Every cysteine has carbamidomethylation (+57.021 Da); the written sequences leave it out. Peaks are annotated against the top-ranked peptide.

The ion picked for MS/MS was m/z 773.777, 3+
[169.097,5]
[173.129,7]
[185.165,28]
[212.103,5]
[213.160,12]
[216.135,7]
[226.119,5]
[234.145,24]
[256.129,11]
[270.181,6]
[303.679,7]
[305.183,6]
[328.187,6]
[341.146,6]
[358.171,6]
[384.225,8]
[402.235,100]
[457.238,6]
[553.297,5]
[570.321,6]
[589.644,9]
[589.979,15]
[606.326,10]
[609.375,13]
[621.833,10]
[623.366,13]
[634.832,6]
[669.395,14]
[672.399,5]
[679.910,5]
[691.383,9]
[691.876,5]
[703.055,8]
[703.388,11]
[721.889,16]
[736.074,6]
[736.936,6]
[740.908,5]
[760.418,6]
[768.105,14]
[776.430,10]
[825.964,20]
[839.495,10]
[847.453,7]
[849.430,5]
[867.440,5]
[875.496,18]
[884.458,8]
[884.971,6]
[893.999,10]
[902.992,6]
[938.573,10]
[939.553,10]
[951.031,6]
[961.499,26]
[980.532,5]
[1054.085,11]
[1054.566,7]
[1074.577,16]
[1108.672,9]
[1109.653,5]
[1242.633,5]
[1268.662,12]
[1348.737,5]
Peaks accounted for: 169.10 [int(PA)] | 185.17 [a_2] | 213.16 [b_2] | 216.14 [y_2-H2O] | 234.15 [y_2] | 256.13 [int(PAS)] | 270.18 [int(VVA)] | 305.18 [y_3] | 328.19 [b_3] | 358.17 [int(DNK)] | 384.23 [y_4-H2O] | 402.24 [y_4] | 457.24 [int(VDNK)] | 553.30 [b_5-NH3] | 570.32 [b_5] | 606.33 [y_12++] | 623.37 [b_12++] | 634.83 [y_13++] | 669.40 [b_6] | 679.91 [b_13++] | 691.38 [y_14++] | 703.06 [y_21+++] | 703.39 [y_7] | 736.07 [y_22+++] | 736.94 [b_14++] | 740.91 [y_15++] | 760.42 [y_8] | 768.11 [parent-NH3+++] | 776.43 [y_16++] | 825.96 [y_17++] | 839.50 [b_8] | 847.45 [y_9] | 875.50 [y_18++] | 894.00 [b_18-H2O++] | 902.99 [b_18++] | 938.57 [b_9] | 939.55 [y_19++] | 951.03 [b_19-NH3++] | 961.50 [y_10] | 1054.09 [y_21++] | 1074.58 [y_11] | 1108.67 [b_11] | 1268.66 [y_13]
Assignment: LVDNKVVAVIGHLNSGTSIPASK (very strong)
Molecular formula: C102H175N29O32
Theoretical neutral mass: 2318.2958 Da
Intensity explained: 77%
Cleavages seen: 20 of 22
Neutral mass: 2318.309 Da
Residues whose order the peaks leave open: T17-S18, S22-K23

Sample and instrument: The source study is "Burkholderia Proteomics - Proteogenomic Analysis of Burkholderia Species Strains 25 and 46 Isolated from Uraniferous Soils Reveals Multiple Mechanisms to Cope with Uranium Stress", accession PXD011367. The specimen is from Burkholderia sp. H5.7(2011). The sample: strain: SRS-46; genome: SAMN08567954; material: cells; treatment: untreated (no uranium); dose: 0 µM uranium; time: 1 day; medium: 4 M medium with 0.04% yeast extract. Digestion of the proteins employed trypsin. The peptides were measured on Q Exactive.